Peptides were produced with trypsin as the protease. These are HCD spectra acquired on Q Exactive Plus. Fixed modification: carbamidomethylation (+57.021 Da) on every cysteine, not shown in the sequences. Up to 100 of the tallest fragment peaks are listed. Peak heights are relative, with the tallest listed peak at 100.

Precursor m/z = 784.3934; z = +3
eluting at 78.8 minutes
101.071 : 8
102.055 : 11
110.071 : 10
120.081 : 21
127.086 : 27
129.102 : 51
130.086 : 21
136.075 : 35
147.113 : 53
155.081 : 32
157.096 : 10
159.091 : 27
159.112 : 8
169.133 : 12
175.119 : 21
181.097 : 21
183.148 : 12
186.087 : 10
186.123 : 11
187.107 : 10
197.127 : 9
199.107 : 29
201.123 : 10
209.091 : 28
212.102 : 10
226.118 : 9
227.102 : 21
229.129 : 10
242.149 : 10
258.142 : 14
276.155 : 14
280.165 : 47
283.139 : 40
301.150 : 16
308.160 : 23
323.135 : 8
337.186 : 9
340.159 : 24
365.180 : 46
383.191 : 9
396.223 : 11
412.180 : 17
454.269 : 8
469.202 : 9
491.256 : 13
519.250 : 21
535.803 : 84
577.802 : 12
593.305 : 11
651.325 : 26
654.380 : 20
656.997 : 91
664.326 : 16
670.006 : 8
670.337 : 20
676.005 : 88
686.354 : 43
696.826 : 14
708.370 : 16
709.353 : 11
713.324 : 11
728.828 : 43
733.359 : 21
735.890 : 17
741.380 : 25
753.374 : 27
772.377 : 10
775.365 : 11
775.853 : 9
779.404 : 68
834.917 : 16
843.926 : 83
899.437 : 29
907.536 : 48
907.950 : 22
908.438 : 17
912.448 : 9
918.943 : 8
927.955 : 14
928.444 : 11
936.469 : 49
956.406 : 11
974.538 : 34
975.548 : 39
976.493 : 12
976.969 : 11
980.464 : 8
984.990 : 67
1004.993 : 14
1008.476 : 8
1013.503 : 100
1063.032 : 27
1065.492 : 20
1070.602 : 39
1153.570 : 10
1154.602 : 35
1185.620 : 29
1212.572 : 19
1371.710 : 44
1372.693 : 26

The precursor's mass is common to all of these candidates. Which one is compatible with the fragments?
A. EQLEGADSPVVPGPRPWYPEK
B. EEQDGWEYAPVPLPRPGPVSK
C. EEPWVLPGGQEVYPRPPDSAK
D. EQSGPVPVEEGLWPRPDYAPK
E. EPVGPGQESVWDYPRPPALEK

E = EPVGPGQESVWDYPRPPALEK. Totals of matched b and y ions: 4 for A, 1 for B, 2 for C, 3 for D and 21 for E.

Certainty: confident
Fragment annotation: [(1013.503, "y18++"), (676.005, "y18+++"), (535.803, "y9++"), (843.926, "y14++"), (779.404, "y13++"), (984.990, "y17++"), (147.113, "y1"), (129.102, "y1-H2O"), (936.469, "y16++"), (907.536, "y8"), (365.180, "b4-H2O"), (1371.710, "y11"), (686.354, "y11++"), (283.139, "int(PGQ)"), (1070.602, "y9"), (136.075, "immonium Y"), (155.081, "int(GP)"), (199.107, "a2"), (1185.620, "y10"), (899.437, "y15-NH3++"), (209.091, "b2-H2O"), (127.086, "int(GP-CO)"), (159.091, "immonium W"), (1063.032, "y19++"), (741.380, "y20+++"), (340.159, "int(GPGQ)"), (308.160, "b3-H2O"), (907.950, "y15++"), (227.102, "b2"), (519.250, "b6-H2O"), (130.086, "y1-NH3"), (654.380, "y6"), (412.180, "int(PGQE)"), (735.890, "y12++"), (834.917, "y14-H2O++"), (276.155, "y2"), (927.955, "y16-NH3++"), (258.142, "y2-H2O"), (1004.993, "y18-NH3++"), (169.133, "int(PV-CO)"), (102.055, "a1"), (212.102, "int(GPG)"), (186.087, "int(GQ)"), (157.096, "int(VG)"), (187.107, "int(SV)"), (197.127, "int(PV)"), (383.191, "b4"), (454.269, "y8++"), (101.071, "immonium Q"), (980.464, "b10"), (159.112, "int(SV-CO)")]